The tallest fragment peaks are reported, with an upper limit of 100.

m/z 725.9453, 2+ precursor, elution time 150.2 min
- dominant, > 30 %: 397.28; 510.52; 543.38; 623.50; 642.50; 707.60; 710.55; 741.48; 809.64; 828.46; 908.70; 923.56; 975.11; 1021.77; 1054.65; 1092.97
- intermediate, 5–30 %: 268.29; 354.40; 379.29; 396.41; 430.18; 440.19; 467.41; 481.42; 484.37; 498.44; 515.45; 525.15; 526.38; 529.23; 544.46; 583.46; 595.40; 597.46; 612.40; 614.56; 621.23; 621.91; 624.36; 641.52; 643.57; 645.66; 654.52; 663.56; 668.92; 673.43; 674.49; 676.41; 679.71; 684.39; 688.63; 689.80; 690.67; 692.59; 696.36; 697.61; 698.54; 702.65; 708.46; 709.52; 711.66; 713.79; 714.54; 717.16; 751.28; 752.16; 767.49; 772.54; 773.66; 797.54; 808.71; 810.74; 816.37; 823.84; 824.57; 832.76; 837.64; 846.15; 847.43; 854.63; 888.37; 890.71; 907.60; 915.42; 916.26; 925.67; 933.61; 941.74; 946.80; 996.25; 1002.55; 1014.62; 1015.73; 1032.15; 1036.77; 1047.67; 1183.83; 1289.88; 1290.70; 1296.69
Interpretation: GGLMALVVSLIELK(+8.01)
ID confidence: almost certain, 99%
Lower-ranked matches: none
Modifications: a heavy SILAC label on K14
Mass error: +2.8 ppm
Share of listed intensity explained: 58%
Bonds covered: 12 of 13
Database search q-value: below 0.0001
Source protein: Probable succinyl-diaminopimelate desuccinylase (NWMN_1929, A0A0H3K9H0)
Location: 129-142
Taxon: Staphylococcus aureus
Order taken from the database: G2-L3
Peak assignments: 268.29 -> y2, 379.29 -> y3-H2O, 397.28 -> y3, 430.18 -> b5, 510.52 -> y4, 515.45 -> a6, 543.38 -> b6, 544.46 -> b6 M+1, 612.40 -> y11++, 623.50 -> y5, 642.50 -> b7, 643.57 -> b7 M+1, 692.59 -> y6-H2O, 697.61 -> y13++, 710.55 -> y6, 711.66 -> y6 M+1, 717.16 -> p-H2O++, 741.48 -> b8, 809.64 -> y7, 810.74 -> y7 M+1, 828.46 -> b9, 890.71 -> y8-H2O, 908.70 -> y8, 923.56 -> b10-H2O, 941.74 -> b10, 1021.77 -> y9, 1036.77 -> b11-H2O, 1054.65 -> b11, 1092.97 -> y10, 1183.83 -> b12, 1296.69 -> b13

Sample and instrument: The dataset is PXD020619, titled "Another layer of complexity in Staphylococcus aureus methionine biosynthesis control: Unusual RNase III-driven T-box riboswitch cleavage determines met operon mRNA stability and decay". The biological material was derived from Staphylococcus aureus subsp. aureus str. Newman. Proteins were proteolysed with trypsin. The method of fragmentation was CID. Fragment masses are of low resolution, good to about 0.5 m/z.